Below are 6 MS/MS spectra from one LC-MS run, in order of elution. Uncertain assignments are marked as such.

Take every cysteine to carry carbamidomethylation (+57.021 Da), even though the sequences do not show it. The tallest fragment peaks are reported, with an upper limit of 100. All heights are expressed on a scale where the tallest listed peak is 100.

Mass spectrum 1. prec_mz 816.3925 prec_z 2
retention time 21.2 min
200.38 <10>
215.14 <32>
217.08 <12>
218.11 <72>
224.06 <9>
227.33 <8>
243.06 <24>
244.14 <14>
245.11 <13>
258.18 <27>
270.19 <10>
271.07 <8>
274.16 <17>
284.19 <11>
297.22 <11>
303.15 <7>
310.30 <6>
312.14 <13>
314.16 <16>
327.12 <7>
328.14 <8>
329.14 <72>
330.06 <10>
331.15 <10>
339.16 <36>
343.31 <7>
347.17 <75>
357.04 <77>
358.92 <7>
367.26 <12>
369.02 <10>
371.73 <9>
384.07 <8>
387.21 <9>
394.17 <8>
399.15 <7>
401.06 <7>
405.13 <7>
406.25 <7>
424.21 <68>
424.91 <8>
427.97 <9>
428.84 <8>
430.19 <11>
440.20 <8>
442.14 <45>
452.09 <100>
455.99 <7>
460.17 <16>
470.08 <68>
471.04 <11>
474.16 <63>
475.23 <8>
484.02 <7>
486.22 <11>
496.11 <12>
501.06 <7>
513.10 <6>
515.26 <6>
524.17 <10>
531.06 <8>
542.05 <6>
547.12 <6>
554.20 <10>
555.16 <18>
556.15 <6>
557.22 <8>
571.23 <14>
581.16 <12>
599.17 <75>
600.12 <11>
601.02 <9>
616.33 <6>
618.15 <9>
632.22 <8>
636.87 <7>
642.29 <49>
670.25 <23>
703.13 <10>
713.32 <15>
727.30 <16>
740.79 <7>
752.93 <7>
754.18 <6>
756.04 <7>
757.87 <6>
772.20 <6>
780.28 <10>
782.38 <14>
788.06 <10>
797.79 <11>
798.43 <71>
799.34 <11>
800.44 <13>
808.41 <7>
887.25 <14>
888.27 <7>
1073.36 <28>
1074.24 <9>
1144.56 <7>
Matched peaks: 215.14 b2, 274.16 a3, 284.19 b3-18, 460.17 a5, 470.08 b5-18, 471.04 b5-18 13C, 474.16 y4, 475.23 y4 13C, 616.33 b7, 642.29 y6, 713.32 y7, 727.30 b8-18, 782.38 y8-18, 800.44 y8, 887.25 y9, 888.27 y9 13C, 1073.36 y11, 1074.24 y11 13C, 1144.56 y12
Likeliest peptide: TISEGAGESSAPAPTEK
Probability: 0.99
Mass error: +1.1 ppm
Share of listed intensity explained: 23%
Protein's organism: Bacillus subtilis

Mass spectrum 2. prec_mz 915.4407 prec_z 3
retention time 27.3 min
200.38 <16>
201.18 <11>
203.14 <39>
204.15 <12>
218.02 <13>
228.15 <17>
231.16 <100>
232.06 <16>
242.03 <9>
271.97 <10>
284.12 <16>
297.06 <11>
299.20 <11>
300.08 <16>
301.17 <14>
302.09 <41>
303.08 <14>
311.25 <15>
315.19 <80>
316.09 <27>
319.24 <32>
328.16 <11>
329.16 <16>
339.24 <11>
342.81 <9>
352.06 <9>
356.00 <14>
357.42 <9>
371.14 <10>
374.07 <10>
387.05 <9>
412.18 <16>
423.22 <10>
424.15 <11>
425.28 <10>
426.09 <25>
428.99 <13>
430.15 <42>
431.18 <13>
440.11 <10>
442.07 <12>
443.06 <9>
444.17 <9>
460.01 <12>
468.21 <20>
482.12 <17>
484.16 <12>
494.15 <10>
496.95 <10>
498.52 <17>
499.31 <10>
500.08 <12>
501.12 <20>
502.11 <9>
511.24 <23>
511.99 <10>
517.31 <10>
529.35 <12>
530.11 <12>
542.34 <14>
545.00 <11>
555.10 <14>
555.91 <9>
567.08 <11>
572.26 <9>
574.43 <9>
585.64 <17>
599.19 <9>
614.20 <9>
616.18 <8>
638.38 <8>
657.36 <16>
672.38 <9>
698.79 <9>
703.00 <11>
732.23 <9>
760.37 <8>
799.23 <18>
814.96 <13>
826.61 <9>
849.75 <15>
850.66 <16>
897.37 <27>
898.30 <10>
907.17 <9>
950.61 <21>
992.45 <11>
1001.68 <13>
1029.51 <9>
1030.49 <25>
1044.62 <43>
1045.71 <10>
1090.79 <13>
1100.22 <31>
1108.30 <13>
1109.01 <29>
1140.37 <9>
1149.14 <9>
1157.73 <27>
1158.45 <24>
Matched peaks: 203.14 a2, 231.16 b2, 284.12 b3-18, 302.09 b3, 315.19 y3, 412.18 b4-18, 430.15 b4, 431.18 b4 13C, 444.17 y4, 511.24 b5-18, 572.26 y5, 657.36 b6, 814.96 y15^2+, 850.66 y16^2+, 950.61 y18^2+, 1030.49 y9, 1044.62 y20^2+, 1158.45 y10
Likeliest peptide: TEAQVQSTAEAGQDVAKEEQ[+0.9840]AQEPAK
Probability: 0.45
Close rivals: TEAQVQSTAEAGQ[+0.9840]DVAKEEQAQEPAK, probability 0.15; TEAQVQSTAEAGQDVAKEEQAQEPAK as its M+1 isotope, probability 0.15; TEAQVQSTAEAGQDVAKEEQAQ[+0.9840]EPAK, probability 0.05
Protein's organism: Bacillus subtilis

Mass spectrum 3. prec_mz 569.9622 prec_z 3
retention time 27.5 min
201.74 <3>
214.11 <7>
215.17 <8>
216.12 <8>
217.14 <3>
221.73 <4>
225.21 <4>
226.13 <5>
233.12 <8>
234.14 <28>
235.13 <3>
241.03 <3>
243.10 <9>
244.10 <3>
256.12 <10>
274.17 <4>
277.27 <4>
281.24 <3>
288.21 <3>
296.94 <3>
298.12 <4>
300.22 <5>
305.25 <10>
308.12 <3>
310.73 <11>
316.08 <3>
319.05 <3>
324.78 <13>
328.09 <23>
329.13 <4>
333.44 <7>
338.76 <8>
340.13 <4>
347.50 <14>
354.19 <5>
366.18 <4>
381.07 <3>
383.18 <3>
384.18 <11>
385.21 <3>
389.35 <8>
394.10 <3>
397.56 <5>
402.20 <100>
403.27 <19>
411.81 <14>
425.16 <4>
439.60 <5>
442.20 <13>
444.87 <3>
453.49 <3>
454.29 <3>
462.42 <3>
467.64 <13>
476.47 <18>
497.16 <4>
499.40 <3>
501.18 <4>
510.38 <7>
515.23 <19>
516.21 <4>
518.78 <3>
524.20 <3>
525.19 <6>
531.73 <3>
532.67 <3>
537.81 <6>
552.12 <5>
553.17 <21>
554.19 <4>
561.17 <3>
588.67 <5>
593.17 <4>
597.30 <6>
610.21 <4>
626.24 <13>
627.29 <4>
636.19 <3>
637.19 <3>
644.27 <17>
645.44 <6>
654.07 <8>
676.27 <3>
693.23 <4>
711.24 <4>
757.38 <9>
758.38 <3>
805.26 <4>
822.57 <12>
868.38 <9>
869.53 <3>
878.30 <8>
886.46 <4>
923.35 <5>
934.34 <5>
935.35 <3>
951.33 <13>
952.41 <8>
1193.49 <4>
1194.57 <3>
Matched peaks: 214.11 b2, 234.14 y2, 305.25 y3, 328.09 b3, 384.18 y4-18, 402.20 y4, 403.27 y4 13C, 411.81 b8^2+, 425.16 b4, 467.64 b9-17^2+ or b9-18^2+, 476.47 b9^2+, 515.23 y5, 516.21 y5 13C, 532.67 b10^2+, 553.17 b5, 554.19 b5 13C, 597.30 b11^2+, 626.24 y6-18, 636.19 b6, 644.27 y6, 645.44 y6 13C, 676.27 b7-17, 757.38 y7, 758.38 y7 13C, 868.38 y8-18, 869.53 y8-18 13C, 886.46 y8, 951.33 b9, 952.41 b9 13C, 1193.49 b11, 1194.57 b11 13C
Likeliest peptide: GRNPQT[-18.0106]GEEIEIPASK
Probability: 0.55
Close rivals: GRNPQTGE[-18.0106]EIEIPASK, probability 0.35
The site of the modification is ambiguous.
Protein's organism: Bacillus subtilis

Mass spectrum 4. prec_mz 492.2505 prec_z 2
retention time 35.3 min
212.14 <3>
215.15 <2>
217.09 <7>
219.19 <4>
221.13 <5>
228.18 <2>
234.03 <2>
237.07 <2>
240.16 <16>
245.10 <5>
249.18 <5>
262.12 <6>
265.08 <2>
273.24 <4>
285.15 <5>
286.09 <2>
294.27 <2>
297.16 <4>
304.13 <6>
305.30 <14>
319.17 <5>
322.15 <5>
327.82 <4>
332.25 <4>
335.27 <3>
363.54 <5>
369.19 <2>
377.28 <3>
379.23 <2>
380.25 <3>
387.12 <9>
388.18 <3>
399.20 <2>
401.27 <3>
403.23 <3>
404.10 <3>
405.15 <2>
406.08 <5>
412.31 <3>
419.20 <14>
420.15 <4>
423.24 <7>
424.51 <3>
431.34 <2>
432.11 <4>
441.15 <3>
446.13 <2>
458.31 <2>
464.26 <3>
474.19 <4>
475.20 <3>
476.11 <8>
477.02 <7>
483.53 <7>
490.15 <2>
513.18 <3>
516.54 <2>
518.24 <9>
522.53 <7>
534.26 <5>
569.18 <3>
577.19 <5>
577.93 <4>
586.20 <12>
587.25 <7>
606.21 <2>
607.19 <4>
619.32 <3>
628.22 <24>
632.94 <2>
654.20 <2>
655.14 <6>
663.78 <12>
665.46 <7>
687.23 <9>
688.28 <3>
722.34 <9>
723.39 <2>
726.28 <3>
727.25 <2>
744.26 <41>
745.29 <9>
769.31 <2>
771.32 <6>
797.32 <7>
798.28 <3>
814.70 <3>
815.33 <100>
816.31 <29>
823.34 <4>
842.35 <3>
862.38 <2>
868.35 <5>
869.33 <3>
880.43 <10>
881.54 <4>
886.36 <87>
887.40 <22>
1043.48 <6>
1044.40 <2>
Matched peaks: 212.14 a3, 240.16 b3, 297.16 b4, 304.13 y2-18, 322.15 y2, 423.24 y3, 569.18 y4-17, 586.20 y4, 687.23 y5, 688.28 y5 13C, 726.28 y6-18, 744.26 y6, 745.29 y6 13C, 797.32 y7-18, 815.33 y7, 816.31 y7 13C, 868.35 y8-18, 886.36 y8, 887.40 y8 13C
Likeliest peptide: PAAGTYTFR
Probability: 0.99
Mass error: -0.8 ppm
Share of listed intensity explained: 50%
Protein's organism: Bacillus subtilis

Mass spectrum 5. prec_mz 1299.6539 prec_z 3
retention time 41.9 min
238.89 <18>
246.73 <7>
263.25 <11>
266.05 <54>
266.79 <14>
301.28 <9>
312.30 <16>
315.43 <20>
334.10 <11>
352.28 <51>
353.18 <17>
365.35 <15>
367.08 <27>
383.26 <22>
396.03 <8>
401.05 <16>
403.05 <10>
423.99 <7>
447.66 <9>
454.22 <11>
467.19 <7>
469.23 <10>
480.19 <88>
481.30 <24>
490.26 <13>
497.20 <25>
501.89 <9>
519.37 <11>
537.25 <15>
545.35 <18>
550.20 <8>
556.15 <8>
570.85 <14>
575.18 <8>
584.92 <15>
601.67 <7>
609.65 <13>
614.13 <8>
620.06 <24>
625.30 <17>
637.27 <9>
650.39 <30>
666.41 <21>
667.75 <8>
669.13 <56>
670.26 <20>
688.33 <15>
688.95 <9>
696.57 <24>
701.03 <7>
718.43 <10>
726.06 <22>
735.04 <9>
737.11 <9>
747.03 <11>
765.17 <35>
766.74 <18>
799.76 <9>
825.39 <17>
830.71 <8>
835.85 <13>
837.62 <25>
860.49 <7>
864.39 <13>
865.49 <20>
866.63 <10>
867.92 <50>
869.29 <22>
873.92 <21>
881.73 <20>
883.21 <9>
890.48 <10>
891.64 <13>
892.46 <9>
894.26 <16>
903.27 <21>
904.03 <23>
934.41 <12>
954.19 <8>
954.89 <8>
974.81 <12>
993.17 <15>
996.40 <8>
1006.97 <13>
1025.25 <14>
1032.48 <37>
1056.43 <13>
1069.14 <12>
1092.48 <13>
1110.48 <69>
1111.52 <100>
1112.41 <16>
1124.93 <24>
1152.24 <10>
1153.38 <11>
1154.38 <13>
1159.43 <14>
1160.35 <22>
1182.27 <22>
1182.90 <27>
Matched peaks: 334.10 b3-18 or b6^2+, 352.28 b3, 353.18 b3 13C, 383.26 b7^2+, 480.19 b4, 481.30 b4 13C, 537.25 b5, 666.41 b6, 669.13 y5, 670.26 y5 13C, 765.17 b7, 864.39 b8, 867.92 y14^2+, 1032.48 y17^2+, 1092.48 y9-18, 1110.48 y9, 1153.38 b10, 1160.35 y20^2+
Likeliest peptide: LTHKGEVVCELPVDALAEEAPVYHKPSQEPAYYR as its M+1 isotope
Probability: 0.99
Share of listed intensity explained: 31%
Protein's organism: Bacillus subtilis

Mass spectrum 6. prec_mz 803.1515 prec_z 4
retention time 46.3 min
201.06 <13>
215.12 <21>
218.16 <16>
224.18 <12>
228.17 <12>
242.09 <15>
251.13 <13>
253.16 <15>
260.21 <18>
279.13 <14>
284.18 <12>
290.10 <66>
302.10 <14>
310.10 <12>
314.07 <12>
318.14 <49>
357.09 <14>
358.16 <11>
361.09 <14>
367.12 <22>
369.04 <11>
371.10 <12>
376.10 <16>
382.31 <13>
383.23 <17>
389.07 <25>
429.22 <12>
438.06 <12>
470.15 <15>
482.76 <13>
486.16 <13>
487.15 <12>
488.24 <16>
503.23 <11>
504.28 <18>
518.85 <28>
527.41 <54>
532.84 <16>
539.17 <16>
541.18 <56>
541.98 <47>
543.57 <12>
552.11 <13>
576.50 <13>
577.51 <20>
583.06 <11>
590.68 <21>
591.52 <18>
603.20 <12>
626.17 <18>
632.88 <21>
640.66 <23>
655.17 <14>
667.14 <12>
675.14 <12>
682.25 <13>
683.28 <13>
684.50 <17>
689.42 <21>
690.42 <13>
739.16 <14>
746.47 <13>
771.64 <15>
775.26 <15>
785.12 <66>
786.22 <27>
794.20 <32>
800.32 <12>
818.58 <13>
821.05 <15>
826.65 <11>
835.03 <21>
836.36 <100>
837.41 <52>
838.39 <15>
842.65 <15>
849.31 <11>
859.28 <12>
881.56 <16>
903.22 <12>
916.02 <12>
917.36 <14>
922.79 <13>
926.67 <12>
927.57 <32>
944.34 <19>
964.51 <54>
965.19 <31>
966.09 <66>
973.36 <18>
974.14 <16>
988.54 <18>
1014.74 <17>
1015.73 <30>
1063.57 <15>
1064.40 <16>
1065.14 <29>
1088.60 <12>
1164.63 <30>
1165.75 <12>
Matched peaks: 290.10 a2, 310.10 y2, 318.14 b2, 367.12 y3, 539.17 y5, 541.18 b9^2+, 683.28 b5, 771.64 y14^2+, 785.12 b14^2+, 821.05 y15^2+, 836.36 y8, 837.41 y8 13C, 916.02 b16^2+, 944.34 b8, 964.51 y9, 973.36 b17^2+, 1063.57 y10, 1164.63 y11, 1165.75 y11 13C
Likeliest peptide: WMIHDFGGHVVSSDVYDVTVKPSITAGYK as its M+1 isotope
Probability: 0.99
Share of listed intensity explained: 31%
Protein's organism: Bacillus subtilis

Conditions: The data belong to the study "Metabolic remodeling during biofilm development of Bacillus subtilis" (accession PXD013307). The sample was sourced from Bacillus subtilis subsp. subtilis NCIB 3610 = ATCC 6051 = DSM 10. Recorded for this sample: strain: NCIB 3610; material: pellicle biofilm cells; time: 28 h. Digestion: trypsin. Fragment ions were generated by HCD. Low-resolution MS/MS; allow 0.5 m/z on fragment masses.